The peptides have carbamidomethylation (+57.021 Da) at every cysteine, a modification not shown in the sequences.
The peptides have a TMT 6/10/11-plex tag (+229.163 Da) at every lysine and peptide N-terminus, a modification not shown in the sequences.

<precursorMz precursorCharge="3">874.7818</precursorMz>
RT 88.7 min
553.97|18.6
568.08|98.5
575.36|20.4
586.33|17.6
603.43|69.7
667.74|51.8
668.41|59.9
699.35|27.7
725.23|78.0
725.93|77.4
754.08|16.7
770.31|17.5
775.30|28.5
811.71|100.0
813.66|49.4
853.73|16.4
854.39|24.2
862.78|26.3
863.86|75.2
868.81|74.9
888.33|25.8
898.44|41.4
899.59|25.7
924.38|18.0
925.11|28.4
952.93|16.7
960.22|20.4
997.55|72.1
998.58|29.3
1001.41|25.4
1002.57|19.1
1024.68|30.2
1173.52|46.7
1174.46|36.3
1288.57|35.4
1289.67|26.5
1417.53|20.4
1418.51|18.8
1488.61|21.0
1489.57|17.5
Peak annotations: no ion series assigned
Call: no confident match
Measured neutral mass: 2621.324 Da

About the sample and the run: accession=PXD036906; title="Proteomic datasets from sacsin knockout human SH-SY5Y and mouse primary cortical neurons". Taxon: Mus musculus. Proteins were digested with trypsin. Ions fragmented via CID. Fragment m/z values are accurate only to about 0.5.